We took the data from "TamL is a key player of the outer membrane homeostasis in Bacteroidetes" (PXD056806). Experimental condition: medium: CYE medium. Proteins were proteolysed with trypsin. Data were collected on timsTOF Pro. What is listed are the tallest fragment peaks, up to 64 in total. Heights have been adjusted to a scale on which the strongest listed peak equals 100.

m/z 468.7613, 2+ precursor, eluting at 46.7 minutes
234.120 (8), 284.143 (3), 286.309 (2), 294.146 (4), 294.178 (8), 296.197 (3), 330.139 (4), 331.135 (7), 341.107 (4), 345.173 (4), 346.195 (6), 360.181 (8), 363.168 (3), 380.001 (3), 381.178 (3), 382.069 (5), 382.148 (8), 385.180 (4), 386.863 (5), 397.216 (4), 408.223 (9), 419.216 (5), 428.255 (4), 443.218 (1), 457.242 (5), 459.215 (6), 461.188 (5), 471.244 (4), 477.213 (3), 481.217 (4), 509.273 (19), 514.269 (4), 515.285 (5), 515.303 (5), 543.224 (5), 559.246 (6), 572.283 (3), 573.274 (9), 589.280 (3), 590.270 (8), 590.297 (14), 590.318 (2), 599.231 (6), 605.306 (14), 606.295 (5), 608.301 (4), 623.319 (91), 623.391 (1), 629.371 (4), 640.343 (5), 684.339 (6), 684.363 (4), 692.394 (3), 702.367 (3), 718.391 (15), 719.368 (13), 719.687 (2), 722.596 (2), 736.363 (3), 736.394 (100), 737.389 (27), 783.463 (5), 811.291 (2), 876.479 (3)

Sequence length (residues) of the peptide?
Number of residues: 8.

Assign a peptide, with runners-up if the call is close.
SLLNTNFK (near certain)

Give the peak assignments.
y(6)	736.394
y(5)	623.319
y(4)	509.273
y(6)-H2O	718.391
y(5)-H2O	605.306
y(6)-NH3	719.368
y(3)	408.223
y(2)	294.178
y(5)-NH3	606.295
b(4)	428.255
int. NTN	330.139
b(3)-H2O	296.197
int. TNF	363.168

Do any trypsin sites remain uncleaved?
No, none.

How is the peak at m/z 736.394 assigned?
That peak, m/z 736.394, is y(6): the last 6 residues (LNTNFK), charge 1+.

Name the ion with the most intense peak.
m/z 736.394 corresponds to y(6), i.e. the last 6 residues (LNTNFK), charge 1+.